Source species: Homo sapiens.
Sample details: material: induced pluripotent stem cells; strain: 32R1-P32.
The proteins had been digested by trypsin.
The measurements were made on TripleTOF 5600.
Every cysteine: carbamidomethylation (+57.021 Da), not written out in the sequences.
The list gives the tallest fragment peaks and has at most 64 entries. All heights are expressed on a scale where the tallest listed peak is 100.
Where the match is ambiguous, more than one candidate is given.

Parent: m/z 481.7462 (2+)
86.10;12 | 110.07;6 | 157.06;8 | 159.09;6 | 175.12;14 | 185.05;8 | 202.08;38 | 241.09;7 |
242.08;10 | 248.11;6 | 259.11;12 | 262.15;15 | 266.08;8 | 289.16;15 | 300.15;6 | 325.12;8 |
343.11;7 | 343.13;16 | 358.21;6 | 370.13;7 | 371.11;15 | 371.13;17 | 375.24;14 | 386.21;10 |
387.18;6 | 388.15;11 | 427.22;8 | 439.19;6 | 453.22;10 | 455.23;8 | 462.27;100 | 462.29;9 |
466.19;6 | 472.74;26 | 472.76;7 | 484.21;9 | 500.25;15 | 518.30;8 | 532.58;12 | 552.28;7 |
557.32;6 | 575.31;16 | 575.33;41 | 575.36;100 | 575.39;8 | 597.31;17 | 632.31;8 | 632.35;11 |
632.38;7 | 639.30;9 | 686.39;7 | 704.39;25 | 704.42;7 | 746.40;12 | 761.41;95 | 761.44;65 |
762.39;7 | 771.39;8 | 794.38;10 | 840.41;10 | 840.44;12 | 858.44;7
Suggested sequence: SNGELSLSR (near certain, 99%)
Monoisotopic mass: 961.4829 Da; Explained intensity: 53%; Bond coverage: 7 of 8; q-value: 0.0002; Protein match: Chromatin remodeling regulator CECR2 (CECR2, Q9BXF3); Residues: 174-182; Protein's organism: Homo sapiens; Residues whose order the peaks leave open: S1-N2
Ions assigned: 86.10 is Imm-L/I; 175.12 is y1+; 202.08 is b2+; 241.09 is b3-H2O+; 242.08 is b3-NH3+; 259.11 is b3+; 262.15 is y2+; 358.21 is y3-NH3+; 370.13 is b4-H2O+; 371.13 is b4-NH3+; 375.24 is y3+; 388.15 is b4+; 462.27 is y4+; 472.74 is parent-H2O++; 484.21 is b5-NH3+; 575.36 is y5+; 686.39 is y6-H2O+; 704.39 is y6+; 761.41 is y7+; 858.44 is y8-NH3+